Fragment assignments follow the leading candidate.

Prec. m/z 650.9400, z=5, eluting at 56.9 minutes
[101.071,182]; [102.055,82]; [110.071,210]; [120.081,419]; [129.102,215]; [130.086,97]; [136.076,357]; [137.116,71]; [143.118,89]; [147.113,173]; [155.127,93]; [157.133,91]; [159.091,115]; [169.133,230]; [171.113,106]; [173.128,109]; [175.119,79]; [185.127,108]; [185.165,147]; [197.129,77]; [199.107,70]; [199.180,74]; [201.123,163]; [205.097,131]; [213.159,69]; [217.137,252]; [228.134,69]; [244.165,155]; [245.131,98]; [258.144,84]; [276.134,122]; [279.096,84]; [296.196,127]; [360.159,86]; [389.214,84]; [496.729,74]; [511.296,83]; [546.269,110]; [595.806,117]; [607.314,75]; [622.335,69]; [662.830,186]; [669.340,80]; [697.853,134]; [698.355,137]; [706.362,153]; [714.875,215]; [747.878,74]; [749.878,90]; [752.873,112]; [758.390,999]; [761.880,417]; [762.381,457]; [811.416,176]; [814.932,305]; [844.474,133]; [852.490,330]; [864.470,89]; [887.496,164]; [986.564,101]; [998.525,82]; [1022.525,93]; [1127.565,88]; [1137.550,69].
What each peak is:
758.39  y13 2+
762.38  b14 2+ iso1
120.08  imm(F)
761.88  b14 2+
814.93  y14 2+
129.10  y1-H2O
714.88  y12 2+
110.07  imm(H)
101.07  imm(Q)
811.42  b15 2+
147.11  y1
201.12  int. IS
706.36  y12-NH3 2+
185.17  int. VI-CO
698.36  b13 2+ iso1
697.85  b13 2+
205.10  int. FG
595.81  b11 2+
752.87  b14-H2O 2+
546.27  b10 2+
173.13  int. IS-CO
171.11  a2
130.09  y1-NH3
749.88  y13-NH3 2+
864.47  y15 2+
389.21  y3
258.14  y2-NH3
102.06  imm(E)
998.53  y8-NH3
669.34  b12 2+
199.11  b2
213.16  int. VI
228.13  int. QV
622.34  y10 2+
Best candidate: PTPHLDGHHVVFGQVISGQEVVREIENQK as its M+1 isotope, probable
PTMs: none
Theoretical neutral mass: 3248.6691 Da
Source protein: Peptidyl-prolyl cis-trans isomerase G (PPIG, Q13427)
Organism: Homo sapiens
Order not fixed by the main ion series: P1-T2, P3-V10, G18-Q19, E20-E26, N27-Q28

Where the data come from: The specimen is from Homo sapiens. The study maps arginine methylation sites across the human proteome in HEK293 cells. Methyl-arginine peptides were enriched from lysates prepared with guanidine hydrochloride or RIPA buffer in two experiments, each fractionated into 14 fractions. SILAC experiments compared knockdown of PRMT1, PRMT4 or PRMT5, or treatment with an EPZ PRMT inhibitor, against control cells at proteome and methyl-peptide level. Recorded for this sample: strain: HEK293; material: cells; extract: total proteome; method: SILAC labelling; fraction: 01. Enzymatic digestion was performed using trypsin. These are HCD spectra.